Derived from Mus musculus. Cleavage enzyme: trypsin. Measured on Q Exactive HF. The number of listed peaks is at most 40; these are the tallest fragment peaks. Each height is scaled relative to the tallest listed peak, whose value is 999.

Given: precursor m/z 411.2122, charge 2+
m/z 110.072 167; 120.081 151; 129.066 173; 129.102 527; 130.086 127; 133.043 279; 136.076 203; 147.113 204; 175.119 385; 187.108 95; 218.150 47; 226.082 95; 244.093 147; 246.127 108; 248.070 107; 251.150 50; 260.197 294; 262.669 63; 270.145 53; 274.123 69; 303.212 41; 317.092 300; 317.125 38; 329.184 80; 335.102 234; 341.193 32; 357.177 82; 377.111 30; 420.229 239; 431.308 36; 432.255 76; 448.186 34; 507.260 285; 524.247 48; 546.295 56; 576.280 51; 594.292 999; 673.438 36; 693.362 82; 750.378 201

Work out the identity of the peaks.
129.066: b2 | 129.102: y1-H2O | 130.086: y1-NH3 | 133.043: immonium C(cam) | 147.113: y1 | 187.108: internal-VS | 246.127: internal-C[Carbamidomethyl]L-CO | 248.070: internal-SC[Carbamidomethyl] | 260.197: y2 | 274.123: internal-C[Carbamidomethyl]L | 317.092: internal-SSC[Carbamidomethyl]-H2O | 335.102: internal-SSC[Carbamidomethyl] | 420.229: y3 | 448.186: internal-SSC[Carbamidomethyl]L | 507.260: y4 | 576.280: y5-H2O | 594.292: y5 | 693.362: y6 | 750.378: y7

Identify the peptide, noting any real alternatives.
* AGVSSC[Carbamidomethyl]LK	high, 99%

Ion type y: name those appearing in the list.
y1, y2, y3, y4, y5, y6 and y7.

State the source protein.
Tetraspanin-8 (Tspan8, Q8R3G9), residues 2 to 9.